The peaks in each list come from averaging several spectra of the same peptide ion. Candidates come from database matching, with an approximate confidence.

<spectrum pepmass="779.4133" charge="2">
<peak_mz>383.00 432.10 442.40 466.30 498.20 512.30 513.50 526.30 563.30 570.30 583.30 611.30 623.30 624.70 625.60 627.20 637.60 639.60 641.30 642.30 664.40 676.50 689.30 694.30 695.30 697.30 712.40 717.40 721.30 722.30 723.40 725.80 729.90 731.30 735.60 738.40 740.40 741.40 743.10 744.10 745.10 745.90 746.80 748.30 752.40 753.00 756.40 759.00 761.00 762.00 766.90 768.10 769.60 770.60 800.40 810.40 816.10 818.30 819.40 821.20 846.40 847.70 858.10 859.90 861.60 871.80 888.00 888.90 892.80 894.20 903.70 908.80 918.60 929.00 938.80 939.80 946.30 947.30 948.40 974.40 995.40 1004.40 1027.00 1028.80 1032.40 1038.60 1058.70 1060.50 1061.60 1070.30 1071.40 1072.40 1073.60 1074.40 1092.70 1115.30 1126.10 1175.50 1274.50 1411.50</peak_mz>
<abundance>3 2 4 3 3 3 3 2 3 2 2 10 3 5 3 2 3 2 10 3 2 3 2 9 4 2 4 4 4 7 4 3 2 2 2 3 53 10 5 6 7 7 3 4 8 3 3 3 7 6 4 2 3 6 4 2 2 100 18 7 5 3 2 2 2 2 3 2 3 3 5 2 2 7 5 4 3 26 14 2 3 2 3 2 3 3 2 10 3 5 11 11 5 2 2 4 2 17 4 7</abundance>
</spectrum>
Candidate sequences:
* AVLVDLEPGTMDAVK (secure)
Formula: C68H116N16O23S; Bond coverage: 10 of 14; Source protein: Tubulin beta chain (nda3, P05219); Location: 63-77; Organism: Schizosaccharomyces pombe
Labelled peaks:
432.10  y4
563.30  y5
664.40  y6
721.30  y7
818.30  y8
947.30  y9
1060.50  y10
1175.50  y11
1274.50  y12
694.30  y13^2+
498.20  b5
611.30  b6
740.40  b7
995.40  b10
800.40  y8-H2O
722.30  b7-H2O
583.30  a6
712.40  a7
723.40  b7-H2O iso1
741.40  b7 iso1
948.40  y9 iso1
1061.60  y10 iso1

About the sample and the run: Sample source (organism): Schizosaccharomyces pombe. The spectra were recorded with CID fragmentation. Fragments were measured at unit resolution, so match them within 0.5 m/z.